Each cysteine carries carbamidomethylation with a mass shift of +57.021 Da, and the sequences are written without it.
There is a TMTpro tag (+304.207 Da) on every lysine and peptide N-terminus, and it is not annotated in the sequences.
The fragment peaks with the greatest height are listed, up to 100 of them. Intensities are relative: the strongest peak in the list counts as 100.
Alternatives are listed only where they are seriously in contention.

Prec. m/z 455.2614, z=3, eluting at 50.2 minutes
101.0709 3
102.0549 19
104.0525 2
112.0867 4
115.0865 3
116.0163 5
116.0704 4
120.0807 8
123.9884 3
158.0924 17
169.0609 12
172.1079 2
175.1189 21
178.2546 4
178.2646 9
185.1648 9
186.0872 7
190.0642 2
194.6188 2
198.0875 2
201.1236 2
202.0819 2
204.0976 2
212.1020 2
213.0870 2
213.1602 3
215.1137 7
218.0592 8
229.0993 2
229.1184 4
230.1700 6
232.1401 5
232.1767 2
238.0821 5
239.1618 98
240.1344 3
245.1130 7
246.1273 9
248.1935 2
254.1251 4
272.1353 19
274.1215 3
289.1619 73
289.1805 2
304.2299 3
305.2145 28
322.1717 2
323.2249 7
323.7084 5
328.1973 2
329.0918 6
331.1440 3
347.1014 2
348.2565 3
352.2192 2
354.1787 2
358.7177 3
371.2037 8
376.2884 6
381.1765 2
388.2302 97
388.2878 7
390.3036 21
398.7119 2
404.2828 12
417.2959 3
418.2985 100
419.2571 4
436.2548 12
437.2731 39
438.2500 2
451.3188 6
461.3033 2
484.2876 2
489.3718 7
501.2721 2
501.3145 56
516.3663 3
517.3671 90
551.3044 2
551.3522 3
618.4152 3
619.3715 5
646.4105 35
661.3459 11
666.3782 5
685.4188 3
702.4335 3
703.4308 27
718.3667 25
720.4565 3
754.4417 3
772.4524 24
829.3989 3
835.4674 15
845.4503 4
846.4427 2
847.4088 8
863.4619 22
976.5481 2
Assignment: LVEGCLVGGR
Est. probability: 99%
Other candidates: none in contention
PTMs: only the fixed ones | Molecular formula: C52[13C]7H103N15[15N]2O17S | Monoisotopic mass: 1362.7614 Da | Error: +0.7 ppm | Bonds covered: 9 of 9 | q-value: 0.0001 | Observed mass: 1362.762 Da | Residues whose order the peaks leave open: none
Ions assigned: 418.2985 b1 | 388.2302 y4 | 517.3671 b2 | 289.1619 y3 | 501.3145 y5 | 646.4105 b3 | 305.2145 whole tag | 703.4308 b4 | 718.3667 y7 | 863.4619 b5 | 175.1189 y1 | 390.3036 a1 | 272.1353 y3-NH3 | 102.0549 imm E | 158.0924 y1-NH3 | 835.4674 a5 | 661.3459 y6 | 185.1648 int(LV-CO) | 246.1273 int(CL-CO) | 218.0592 int(GC) | 371.2037 y4-NH3 | 847.4088 y8 | 215.1137 y2-NH3 | 489.3718 a2 | 329.0918 int(EGC-H2O) | 232.1401 y2 | 112.0867 imm R-NH3 | 229.1184 int(VE) | 845.4503 b5-H2O | 829.3989 y8-H2O | 618.4152 a3 | 274.1215 int(CL) | 331.1440 int(GCL) | 685.4188 b4-H2O | 213.1602 int(LV) | 976.5481 b6 | 347.1014 int(EGC) | 190.0642 int(GC-CO) | 201.1236 int(VE-CO) | 194.6188 y4^2 | 484.2876 y5-NH3

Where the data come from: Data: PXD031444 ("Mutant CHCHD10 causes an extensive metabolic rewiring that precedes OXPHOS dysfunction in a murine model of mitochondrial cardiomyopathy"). The origin of the sample is Mus musculus. Experimental condition: material: heart. Protease for the digest: trypsin. MS/MS on Orbitrap Fusion Lumos, fragmentation by HCD.